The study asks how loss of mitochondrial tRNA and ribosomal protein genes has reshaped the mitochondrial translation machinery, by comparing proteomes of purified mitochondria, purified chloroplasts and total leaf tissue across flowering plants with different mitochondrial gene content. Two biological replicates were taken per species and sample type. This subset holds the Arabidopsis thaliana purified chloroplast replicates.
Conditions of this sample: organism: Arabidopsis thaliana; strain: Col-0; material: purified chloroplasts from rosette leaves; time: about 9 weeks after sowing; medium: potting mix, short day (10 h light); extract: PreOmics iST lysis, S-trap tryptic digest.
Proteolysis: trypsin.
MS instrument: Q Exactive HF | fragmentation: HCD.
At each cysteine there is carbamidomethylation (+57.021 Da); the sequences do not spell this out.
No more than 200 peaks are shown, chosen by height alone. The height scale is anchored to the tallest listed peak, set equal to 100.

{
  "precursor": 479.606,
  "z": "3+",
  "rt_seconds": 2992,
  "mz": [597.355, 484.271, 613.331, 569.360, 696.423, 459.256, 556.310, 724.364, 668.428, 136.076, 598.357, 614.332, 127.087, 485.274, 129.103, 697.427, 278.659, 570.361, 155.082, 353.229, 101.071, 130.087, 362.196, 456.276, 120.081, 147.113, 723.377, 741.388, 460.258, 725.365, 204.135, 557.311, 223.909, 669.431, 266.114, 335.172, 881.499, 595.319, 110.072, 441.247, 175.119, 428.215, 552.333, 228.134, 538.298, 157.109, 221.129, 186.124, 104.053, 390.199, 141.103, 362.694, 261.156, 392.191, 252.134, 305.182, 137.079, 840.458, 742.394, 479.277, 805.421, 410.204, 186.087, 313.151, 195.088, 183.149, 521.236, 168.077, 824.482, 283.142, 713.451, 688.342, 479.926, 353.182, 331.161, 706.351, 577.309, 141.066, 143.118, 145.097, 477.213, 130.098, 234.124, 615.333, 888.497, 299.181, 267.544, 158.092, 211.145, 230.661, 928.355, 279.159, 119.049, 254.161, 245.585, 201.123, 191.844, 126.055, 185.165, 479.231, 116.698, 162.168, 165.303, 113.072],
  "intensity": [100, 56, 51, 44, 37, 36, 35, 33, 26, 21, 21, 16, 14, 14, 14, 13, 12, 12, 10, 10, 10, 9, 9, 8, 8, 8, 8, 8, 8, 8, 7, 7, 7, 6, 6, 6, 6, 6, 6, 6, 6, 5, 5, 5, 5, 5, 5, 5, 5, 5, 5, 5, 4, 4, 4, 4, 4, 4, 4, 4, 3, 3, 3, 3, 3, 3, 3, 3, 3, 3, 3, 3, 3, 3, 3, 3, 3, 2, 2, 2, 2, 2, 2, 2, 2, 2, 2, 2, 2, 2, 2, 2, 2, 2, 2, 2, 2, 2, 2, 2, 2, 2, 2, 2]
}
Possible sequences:
1. RPVMIVQGPPGTGK, almost certain, 99%
Share of listed intensity explained: 80% | Bonds covered: 11 of 13 | Measured neutral mass: 1435.796 Da
Labelled peaks:
597.355: b5
484.271: b4
613.331: y7
569.360: a5
696.423: b6
459.256: y5
556.310: y6
724.364: y8-NH3
668.428: a6
598.357: b5 13C
614.332: y7 13C
127.087: GP-CO internal
485.274: b4 13C
129.103: y1-H2O
697.427: b6 13C
278.659: y6++
570.361: a5 13C
155.082: GP internal
353.229: b3
101.071: immonium Q
130.087: y1-NH3
362.196: y8-H2O++
456.276: a4
147.113: y1
723.377: y8-H2O
741.388: y8
460.258: y5 13C
725.365: y8-NH3 13C
204.135: y2
557.311: y6 13C
669.431: a6 13C
881.499: b8
595.319: y7-H2O
228.134: VQ internal
221.129: y5-H2O++
186.124: y2-H2O
104.053: immonium M
362.694: y8-H2O++ 13C
252.134: GPP internal
305.182: y3
840.458: y9
742.394: y8 13C
410.204: PPGTG internal
186.087: QG internal
313.151: PGTG internal
824.482: b7
283.142: QGP internal
353.182: PPGT internal
234.124: b4-NH3++
615.333: y7 13C2
299.181: b5++
158.092: QG-CO internal
279.159: y6++ 13C
254.161: b2